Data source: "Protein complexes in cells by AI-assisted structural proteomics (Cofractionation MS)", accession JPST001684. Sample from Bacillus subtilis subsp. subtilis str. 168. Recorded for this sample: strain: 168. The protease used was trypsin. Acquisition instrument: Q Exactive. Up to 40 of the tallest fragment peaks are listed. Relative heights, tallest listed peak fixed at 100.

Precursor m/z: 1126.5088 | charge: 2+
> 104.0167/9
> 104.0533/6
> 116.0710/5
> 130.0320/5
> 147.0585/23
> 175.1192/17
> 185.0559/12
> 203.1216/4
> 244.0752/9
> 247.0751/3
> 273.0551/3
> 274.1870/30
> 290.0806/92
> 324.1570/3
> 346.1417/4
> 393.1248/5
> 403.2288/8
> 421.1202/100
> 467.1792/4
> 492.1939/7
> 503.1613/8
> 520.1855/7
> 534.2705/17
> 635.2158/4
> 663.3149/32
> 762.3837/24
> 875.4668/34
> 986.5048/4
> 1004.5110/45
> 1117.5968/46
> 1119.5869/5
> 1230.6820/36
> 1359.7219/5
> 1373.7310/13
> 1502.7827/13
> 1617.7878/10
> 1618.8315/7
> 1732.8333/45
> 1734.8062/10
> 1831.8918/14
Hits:
1. C[+71.0371]DMVDDEE[+14.0157]LLELVEMEVR (20%)
2. C[+71.0371]DMVDDE[+14.0157]ELLELVEMEVR (15%)
The fragments leave the site open.
Annotation under the best match: 175.12 y1, 274.19 y2, 403.23 y3, 534.27 y4, 663.31 y5, 762.38 y6, 875.47 y7, 1004.51 y8, 1117.60 y9, 1230.68 y10, 1373.73 y11, 1502.78 y12, 1617.79 y13, 1732.83 y14, 1831.89 y15, 290.08 b2, 421.12 b3, 520.19 b4, 635.22 b5, 986.50 y8-H2O, 147.06 a1, 393.12 a3, 492.19 a4, 247.08 int. DM, 346.14 int. DMV, 503.16 int. DDEE[+14.0157], 104.05 Imm-M